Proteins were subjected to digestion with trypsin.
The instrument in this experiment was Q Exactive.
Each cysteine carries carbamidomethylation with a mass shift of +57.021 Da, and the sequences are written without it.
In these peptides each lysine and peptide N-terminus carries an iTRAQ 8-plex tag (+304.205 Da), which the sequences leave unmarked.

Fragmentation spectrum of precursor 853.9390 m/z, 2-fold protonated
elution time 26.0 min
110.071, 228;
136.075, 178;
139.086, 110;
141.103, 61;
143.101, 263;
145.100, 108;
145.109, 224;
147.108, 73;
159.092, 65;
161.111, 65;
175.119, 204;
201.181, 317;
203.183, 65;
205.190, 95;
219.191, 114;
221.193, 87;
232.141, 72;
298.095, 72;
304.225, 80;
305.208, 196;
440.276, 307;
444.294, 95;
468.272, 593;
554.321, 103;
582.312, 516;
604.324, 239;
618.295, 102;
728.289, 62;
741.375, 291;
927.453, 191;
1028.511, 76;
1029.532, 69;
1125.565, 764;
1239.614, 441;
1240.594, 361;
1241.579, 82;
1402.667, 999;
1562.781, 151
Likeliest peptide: YNPTWHCIVGR, 99%
Molecular formula: C70[13C]7H115N22[15N]O19S | Precursor mass error: -1.8 ppm | Bond coverage: 9 of 10 | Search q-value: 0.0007 | Order taken from the database: I8-V9
Fragment assignments:
110.071, 228 (H immonium);
136.075, 178 (Y immonium);
139.086, 110 (unassigned);
141.103, 61 (unassigned);
143.101, 263 (unassigned);
145.100, 108 (unassigned);
145.109, 224 (unassigned);
147.108, 73 (unassigned);
159.092, 65 (W immonium);
161.111, 65 (unassigned);
175.119, 204 (y1);
201.181, 317 (unassigned);
203.183, 65 (unassigned);
205.190, 95 (unassigned);
219.191, 114 (unassigned);
221.193, 87 (unassigned);
232.141, 72 (y2);
298.095, 72 (int. HC);
304.225, 80 (unassigned);
305.208, 196 (unassigned);
440.276, 307 (a1);
444.294, 95 (y4);
468.272, 593 (b1);
554.321, 103 (a2);
582.312, 516 (b2);
604.324, 239 (y5);
618.295, 102 (unassigned);
728.289, 62 (unassigned);
741.375, 291 (y6);
927.453, 191 (y7);
1028.511, 76 (y8);
1029.532, 69 (unassigned);
1125.565, 764 (y9);
1239.614, 441 (y10);
1240.594, 361 (unassigned);
1241.579, 82 (unassigned);
1402.667, 999 (unassigned);
1562.781, 151 (unassigned)